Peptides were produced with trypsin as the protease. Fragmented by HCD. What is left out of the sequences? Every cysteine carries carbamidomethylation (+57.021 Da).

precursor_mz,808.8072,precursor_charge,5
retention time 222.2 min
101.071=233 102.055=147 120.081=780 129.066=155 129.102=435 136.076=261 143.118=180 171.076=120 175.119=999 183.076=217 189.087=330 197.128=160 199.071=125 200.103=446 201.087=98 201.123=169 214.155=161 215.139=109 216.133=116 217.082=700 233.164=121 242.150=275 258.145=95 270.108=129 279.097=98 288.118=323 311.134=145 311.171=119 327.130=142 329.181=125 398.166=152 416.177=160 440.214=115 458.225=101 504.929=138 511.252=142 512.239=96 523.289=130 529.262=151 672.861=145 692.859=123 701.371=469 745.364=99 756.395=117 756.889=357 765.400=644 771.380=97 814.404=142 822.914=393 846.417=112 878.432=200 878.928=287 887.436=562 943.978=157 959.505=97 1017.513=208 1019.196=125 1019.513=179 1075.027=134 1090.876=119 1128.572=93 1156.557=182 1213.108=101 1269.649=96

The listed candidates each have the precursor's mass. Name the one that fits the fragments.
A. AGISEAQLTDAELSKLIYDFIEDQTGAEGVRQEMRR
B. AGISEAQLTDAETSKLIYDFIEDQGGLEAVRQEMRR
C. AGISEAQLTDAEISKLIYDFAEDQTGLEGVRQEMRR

B (AGISEAQLTDAETSKLIYDFIEDQGGLEAVRQEMRR).

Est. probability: 0.99
Matched peaks: 101.07 = a2 | 102.06 = immonium E | 120.08 = immonium F | 129.07 = b2 | 136.08 = immonium Y | 171.08 = int. TS-H2O | 175.12 = y1 | 183.08 = int. EA-H2O | 189.09 = int. TS | 197.13 = int. LT-H2O | 199.07 = int. SE-H2O | 200.10 = int. AQ | 201.09 = int. EA | 201.12 = int. IS | 214.16 = a3 | 215.14 = int. LT | 216.13 = int. SK | 217.08 = int. SE | 242.15 = b3 | 258.15 = int. GIS | 270.11 = int. SEA-H2O | 279.10 = int. YD | 288.12 = int. SEA | 311.17 = b4-H2O | 329.18 = b4 | 416.18 = int. SEAQ | 440.21 = b5-H2O | 458.23 = b5 | 511.25 = b6-H2O | 523.29 = y8^2 | 529.26 = b6 | 672.86 = y11^2 | 692.86 = y12-NH3^2 | 701.37 = y12^2 | 756.40 = y13-H2O^2 | 756.89 = y13-NH3^2 | 765.40 = y13^2 | 771.38 = y19^3 | 814.40 = y14-NH3^2 | 822.91 = y14^2 | 878.43 = y15-H2O^2 | 878.93 = y15-NH3^2 | 887.44 = y15^2 | 943.98 = y16^2 | 1017.51 = y17^2 | 1075.03 = y18^2 | 1090.88 = y28^3 | 1128.57 = y29^3 | 1156.56 = y19^2 | 1213.11 = y20^2 | 1269.65 = y21^2